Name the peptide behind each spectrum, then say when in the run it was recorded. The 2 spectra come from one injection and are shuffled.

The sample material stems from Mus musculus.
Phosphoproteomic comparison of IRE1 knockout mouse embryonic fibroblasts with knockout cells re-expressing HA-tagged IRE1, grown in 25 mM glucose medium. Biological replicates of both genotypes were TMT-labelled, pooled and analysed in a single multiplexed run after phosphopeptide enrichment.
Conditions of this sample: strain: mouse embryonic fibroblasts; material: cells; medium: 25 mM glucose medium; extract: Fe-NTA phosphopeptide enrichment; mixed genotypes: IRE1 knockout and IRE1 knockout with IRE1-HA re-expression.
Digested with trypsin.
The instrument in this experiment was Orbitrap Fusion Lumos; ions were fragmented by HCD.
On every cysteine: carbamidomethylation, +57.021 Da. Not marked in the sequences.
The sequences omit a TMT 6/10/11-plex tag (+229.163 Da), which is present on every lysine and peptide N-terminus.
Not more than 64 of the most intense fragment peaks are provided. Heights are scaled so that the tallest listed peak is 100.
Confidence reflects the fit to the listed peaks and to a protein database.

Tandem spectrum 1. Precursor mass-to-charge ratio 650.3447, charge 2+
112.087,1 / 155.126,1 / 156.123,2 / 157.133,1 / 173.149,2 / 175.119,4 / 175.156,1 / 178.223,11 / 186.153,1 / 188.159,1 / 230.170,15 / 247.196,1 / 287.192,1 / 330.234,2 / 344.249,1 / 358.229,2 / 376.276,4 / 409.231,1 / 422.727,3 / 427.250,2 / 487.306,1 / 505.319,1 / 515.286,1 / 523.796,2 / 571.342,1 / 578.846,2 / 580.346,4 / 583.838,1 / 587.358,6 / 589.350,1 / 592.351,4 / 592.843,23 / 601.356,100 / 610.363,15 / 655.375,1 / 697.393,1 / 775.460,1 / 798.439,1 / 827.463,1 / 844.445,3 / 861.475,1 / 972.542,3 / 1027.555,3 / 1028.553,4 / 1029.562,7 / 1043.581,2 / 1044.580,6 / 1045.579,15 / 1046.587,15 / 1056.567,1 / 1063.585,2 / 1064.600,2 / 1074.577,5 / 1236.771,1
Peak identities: y1 +K (376.28); y2 +E (505.32); y4 +NR (775.46); b1 +G (287.19); b2 +A (358.23); y2-H2O (487.31); b3-H3PO4 (427.25); b5-H3PO4 (697.39); a2 (330.23); p-H3PO4²⁺ (601.36); immonium R-NH3 (112.09); cleaved tag (230.17)
Top hit: GAS[Phospho]NREK (very high, 99%)
Retention time: 22.6 min

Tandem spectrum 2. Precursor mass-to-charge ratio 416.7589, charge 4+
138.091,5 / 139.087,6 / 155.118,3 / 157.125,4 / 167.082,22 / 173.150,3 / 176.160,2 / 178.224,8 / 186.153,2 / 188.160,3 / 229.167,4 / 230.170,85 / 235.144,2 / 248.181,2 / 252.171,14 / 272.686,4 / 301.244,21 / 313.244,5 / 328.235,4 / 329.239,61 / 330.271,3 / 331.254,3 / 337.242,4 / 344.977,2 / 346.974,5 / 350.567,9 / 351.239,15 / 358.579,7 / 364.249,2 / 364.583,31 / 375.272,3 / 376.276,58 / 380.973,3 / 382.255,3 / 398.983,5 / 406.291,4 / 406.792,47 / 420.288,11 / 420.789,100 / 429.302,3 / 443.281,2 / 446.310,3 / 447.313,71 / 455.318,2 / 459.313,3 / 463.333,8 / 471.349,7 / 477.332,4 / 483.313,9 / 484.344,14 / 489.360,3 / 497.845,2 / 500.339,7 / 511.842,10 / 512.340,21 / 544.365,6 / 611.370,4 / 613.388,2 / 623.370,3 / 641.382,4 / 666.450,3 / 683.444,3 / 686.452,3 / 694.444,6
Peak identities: y1 +K (376.28); y2 +A (447.31); y3 +P (544.37); y3²⁺ (272.69); b1 +V (329.24); b3 +PG (483.31); b4²⁺ +K (420.79); b5²⁺ +L (477.33); y2-H2O (429.30); y4-H3PO4 (613.39); b6-H3PO4²⁺ (511.84); a1 (301.24); a3 (455.32); int. KL (471.35); int. PGK (512.34); cleaved tag (230.17)
Top hit: VPGKLS[Phospho]PAK (very high, 99%)
Retention time: 111.2 min